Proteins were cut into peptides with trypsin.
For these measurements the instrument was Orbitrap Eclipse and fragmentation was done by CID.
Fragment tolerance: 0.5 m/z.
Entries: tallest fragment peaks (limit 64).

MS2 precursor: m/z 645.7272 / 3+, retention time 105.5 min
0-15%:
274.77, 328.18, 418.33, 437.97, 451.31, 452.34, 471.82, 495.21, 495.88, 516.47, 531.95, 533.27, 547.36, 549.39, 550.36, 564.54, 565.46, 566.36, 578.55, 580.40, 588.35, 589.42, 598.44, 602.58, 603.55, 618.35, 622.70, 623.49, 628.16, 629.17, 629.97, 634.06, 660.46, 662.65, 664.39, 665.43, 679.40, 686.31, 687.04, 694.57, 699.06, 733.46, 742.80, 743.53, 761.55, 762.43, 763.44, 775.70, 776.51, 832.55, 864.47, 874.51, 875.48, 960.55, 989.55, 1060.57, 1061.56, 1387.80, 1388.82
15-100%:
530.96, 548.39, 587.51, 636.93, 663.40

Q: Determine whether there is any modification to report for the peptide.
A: The answer is yes: a TMTpro tag on the N-terminus and a TMTpro tag on K12.

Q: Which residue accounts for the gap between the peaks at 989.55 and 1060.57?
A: The step is 71.02; alanine (A) has residue mass 71.04 and matches it.

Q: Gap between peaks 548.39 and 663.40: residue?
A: Gap: 115.01 | Match: aspartate (D) | Residue mass: 115.03

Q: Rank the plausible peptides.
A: [+304.2071]-ILETLDALVDPK[+304.2071], 0.99

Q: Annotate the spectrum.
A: {"y2 2+": 274.77, "y1": 451.31, "y1 isotope": 452.34, "b6 2+": 495.21, "b7 2+": 530.96, "y2": 548.39, "y2 isotope": 549.39, "b8 2+": 587.51, "b9 2+": 636.93, "y3": 663.40, "y3 isotope": 664.39, "a4": 733.46, "y4": 762.43, "y4 isotope": 763.44, "b6": 989.55, "b7": 1060.57, "b10": 1387.80, "b10 isotope": 1388.82}